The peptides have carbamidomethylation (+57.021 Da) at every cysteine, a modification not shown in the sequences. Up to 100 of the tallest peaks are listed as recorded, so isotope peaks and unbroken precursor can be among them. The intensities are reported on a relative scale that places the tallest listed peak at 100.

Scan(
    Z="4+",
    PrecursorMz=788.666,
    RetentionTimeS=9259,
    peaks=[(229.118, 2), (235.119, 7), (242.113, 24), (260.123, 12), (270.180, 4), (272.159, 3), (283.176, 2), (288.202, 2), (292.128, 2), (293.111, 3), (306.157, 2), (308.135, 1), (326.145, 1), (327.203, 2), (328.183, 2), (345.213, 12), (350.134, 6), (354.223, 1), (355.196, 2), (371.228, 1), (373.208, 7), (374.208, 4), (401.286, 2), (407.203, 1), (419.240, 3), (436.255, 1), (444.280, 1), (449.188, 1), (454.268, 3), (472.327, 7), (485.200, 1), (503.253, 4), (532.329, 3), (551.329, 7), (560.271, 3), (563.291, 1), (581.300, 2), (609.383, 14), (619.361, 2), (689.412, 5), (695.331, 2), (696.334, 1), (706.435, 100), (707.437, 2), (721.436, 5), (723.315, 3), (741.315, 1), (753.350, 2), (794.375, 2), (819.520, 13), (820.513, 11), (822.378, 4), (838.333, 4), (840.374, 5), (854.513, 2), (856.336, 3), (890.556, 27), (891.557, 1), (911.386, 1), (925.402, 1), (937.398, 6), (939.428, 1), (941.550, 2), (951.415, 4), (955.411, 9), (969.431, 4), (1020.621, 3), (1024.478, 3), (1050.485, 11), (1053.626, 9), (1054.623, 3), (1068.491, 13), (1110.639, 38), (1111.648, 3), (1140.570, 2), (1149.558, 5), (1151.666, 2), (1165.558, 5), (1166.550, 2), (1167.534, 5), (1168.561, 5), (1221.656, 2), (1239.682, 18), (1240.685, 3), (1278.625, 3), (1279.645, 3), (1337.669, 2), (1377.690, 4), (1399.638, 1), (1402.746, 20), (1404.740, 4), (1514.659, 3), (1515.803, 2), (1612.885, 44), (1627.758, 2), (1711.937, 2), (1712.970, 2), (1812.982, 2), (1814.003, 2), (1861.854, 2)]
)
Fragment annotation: 229.118 -> internal LD; 235.119 -> internal PH; 242.113 -> b3-H2O; 260.123 -> b3; 270.180 -> internal GIV; 272.159 -> internal TGI; 288.202 -> y2; 292.128 -> internal GYA; 293.111 -> internal YE; 306.157 -> internal PHA; 308.135 -> internal SHT-H2O; 326.145 -> internal SHT; 345.213 -> a4; 350.134 -> internal YEG; 355.196 -> b4-H2O; 371.228 -> internal TGIV; 373.208 -> b4; 374.208 -> internal PIY; 401.286 -> y3; 419.240 -> internal ALPH; 454.268 -> b5-H2O; 472.327 -> y4; 503.253 -> internal PIYE; 560.271 -> internal PIYEG; 609.383 -> y5; 689.412 -> y6-NH3; 706.435 -> y6; 707.437 -> y6 isotope; 819.520 -> y7; 890.556 -> y8; 891.557 -> y8 isotope; 1053.626 -> y9; 1054.623 -> y9 isotope; 1110.639 -> y10; 1111.648 -> y10 isotope; 1239.682 -> y11; 1240.685 -> y11 isotope; 1402.746 -> y12; 1612.885 -> y14; 1711.937 -> y15
Rank 1: TTGIVLDSGDGVSHTVPIYEGYALPHAILR
Probability: 99%
Also possible: n/a
Mods: none
Calculated monoisotopic mass: 3150.6350 Da
Share of listed intensity explained: 68%
Backbone bonds with an ion: 15 of 29
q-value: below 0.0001
Observed mass: 3150.635 Da

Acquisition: Sampled organism(s): Schistosoma mansoni. Recorded for this sample: material: male posterior third (back end); time: adult, 45 days after mouse infection; sex: male. Digested with trypsin.